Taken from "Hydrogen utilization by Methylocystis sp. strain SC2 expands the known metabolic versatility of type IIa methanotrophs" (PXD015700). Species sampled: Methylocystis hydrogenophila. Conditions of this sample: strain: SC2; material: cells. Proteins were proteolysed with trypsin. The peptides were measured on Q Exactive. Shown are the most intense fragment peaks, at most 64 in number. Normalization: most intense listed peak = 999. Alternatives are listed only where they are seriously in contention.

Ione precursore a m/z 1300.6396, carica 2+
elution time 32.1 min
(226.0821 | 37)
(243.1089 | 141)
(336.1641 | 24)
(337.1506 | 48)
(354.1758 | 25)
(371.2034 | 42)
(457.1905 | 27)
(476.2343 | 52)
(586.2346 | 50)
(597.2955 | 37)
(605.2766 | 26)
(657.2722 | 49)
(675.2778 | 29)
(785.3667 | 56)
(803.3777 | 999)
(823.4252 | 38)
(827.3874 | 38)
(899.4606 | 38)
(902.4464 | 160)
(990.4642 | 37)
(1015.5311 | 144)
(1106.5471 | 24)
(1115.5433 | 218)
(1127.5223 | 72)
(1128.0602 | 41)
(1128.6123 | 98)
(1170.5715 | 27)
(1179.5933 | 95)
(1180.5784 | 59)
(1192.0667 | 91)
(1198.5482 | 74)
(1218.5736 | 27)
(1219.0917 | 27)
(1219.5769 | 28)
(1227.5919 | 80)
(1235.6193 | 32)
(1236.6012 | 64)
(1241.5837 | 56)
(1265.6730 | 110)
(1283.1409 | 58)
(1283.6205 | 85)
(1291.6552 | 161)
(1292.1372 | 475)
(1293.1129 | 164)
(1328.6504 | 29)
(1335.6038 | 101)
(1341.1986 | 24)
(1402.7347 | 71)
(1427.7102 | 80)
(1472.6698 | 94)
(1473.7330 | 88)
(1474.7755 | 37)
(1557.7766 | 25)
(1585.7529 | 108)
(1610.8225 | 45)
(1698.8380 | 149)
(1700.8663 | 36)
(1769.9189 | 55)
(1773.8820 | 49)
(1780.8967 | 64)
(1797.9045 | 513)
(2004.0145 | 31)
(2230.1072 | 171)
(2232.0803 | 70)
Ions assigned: [(476.2343, "y4"), (605.2766, "y5 +E"), (803.3777, "y7 +PT"), (902.4464, "y8 +V"), (1015.5311, "y9 +L"), (1128.6123, "y10 +I"), (1265.6730, "y11 +H"), (1402.7347, "y12 +H"), (1610.8225, "y14 +HA"), (1773.8820, "y15 +Y"), (2230.1072, "y19"), (1115.5433, "y19(2+)"), (1179.5933, "y20(2+) +K"), (243.1089, "b2 +NQ"), (371.2034, "b3 +K"), (597.2955, "b5 +PE"), (827.3874, "b7 +TE"), (990.4642, "b8 +Y"), (1127.5223, "b9 +H"), (1198.5482, "b10 +A"), (1335.6038, "b11 +H"), (1472.6698, "b12 +H"), (1585.7529, "b13 +I"), (1698.8380, "b14 +L"), (1797.9045, "b15 +V"), (899.4606, "b15(2+)"), (1192.0667, "b20(2+)"), (1227.5919, "b21(2+) +A"), (785.3667, "y7-H2O"), (1106.5471, "y19-H2O(2+)"), (1170.5715, "y20-H2O(2+)"), (226.0821, "b2-NH3"), (354.1758, "b3-NH3"), (1780.8967, "b15-NH3"), (1218.5736, "b21-H2O(2+)"), (1219.0917, "b21-NH3(2+)"), (1769.9189, "a15"), (1292.1372, "precursor-NH3(2+)"), (457.1905, "int(PETE)"), (586.2346, "int(PTEEE)"), (657.2722, "int(PTEEEA)")]
Candidates, best first:
  NQKPETEYHAHHILVPTEEEAK (prob. 99%)
Mass error: -0.8 ppm
Bond coverage: 16 of 21
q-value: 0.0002